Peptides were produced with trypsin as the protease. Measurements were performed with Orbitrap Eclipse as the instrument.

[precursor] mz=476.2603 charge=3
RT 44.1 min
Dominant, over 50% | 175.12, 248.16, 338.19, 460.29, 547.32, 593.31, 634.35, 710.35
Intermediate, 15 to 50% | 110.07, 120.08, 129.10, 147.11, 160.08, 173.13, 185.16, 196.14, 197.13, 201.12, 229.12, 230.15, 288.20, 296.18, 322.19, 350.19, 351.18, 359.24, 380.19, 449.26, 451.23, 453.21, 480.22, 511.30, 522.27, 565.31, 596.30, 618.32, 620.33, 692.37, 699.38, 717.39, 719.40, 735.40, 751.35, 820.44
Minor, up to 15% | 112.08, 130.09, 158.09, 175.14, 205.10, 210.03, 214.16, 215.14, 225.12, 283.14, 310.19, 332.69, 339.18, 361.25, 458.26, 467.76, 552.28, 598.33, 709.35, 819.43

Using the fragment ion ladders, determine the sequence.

With m/z 476.2603 and charge 3+, the precursor has a neutral mass of 1425.759 Da.

Beginning at water plus a proton (19.018), read the y ions from the C-terminus:
y1 175.12: +156.10 = R
y2 288.20: +113.08 = L/I
y3 359.24: +71.04 = A
y4 460.29: +101.05 = T
y5 547.32: +87.03 = S
y6 634.35: +87.03 = S
y7 735.40: +101.05 = T
Between the last y ion and the whole peptide (MH+): 691.37 = a gap of unknown composition

Here is the b series, read from the N-terminus and starting from a proton (1.007):
b? 380.19: +379.18 = a gap of unknown composition
b? 451.23: +71.04 = A
b? 522.27: +71.04 = A
b? 593.31: +71.04 = A
b? 692.37: +99.06 = V

Sequence with mass gaps: <379.18>AAAVTSSTALR. Each L may be isoleucine.

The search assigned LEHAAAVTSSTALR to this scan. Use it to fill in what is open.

LEH weighs 379.186, for the gap of 379.18.
Peptide mass: 1425.758 Da (calculated).

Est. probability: 99%
Fragment annotation:
| m/z | ion |
|---|---|
| 110.07 | immonium H |
| 158.09 | y1-NH3 |
| 173.13 | int. VT-CO |
| 175.12 | y1 |
| 201.12 | int. VT |
| 215.14 | a2 |
| 225.12 | b2-H2O |
| 288.20 | y2 |
| 351.18 | int. HAAA |
| 359.24 | y3 |
| 380.19 | b3 |
| 451.23 | b4 |
| 460.29 | y4 |
| 522.27 | b5 |
| 547.32 | y5 |
| 565.31 | a6 |
| 593.31 | b6 |
| 634.35 | y6 |
| 692.37 | b7 |
| 717.39 | y7-H2O |
| 735.40 | y7 |